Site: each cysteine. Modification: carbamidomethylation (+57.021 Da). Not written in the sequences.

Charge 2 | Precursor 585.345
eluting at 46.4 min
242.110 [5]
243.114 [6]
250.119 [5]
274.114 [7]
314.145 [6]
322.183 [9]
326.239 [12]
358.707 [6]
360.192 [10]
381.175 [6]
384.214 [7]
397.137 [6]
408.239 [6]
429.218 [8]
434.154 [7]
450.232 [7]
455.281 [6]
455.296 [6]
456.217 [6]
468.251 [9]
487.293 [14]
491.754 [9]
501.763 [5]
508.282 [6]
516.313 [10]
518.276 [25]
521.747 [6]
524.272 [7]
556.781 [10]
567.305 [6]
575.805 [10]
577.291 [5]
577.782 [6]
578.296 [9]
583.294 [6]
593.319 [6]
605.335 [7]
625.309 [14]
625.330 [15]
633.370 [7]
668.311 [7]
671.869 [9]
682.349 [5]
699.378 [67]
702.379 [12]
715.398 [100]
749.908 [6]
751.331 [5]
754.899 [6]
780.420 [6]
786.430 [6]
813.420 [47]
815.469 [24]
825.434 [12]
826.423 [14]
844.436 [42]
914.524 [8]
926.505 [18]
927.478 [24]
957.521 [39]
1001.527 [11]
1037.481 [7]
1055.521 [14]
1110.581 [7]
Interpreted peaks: {"715.398": "y(7)", "844.436": "y(8) +E", "957.521": "y(9) +I", "326.239": "b(3) +VLI", "455.281": "b(4) +E", "826.423": "y(8)-H2O"}
Hits: {"VLIEPVAAETK": "90%"}
Chemical formula: C53H92N12O17 | Theoretical neutral mass: 1168.6703 Da | Matched intensity: 26% | Bonds covered: 3 of 10 | Protein: Co-chaperonin GroES (groES, A0A1J7C8I2) | Observed mass: 1168.675 Da

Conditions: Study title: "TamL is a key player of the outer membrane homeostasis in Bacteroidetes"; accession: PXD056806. Sample organism: Flavobacterium johnsoniae. Recorded for this sample: medium: CYE medium. The enzyme used for digestion was trypsin. Instrument for these spectra: timsTOF Pro.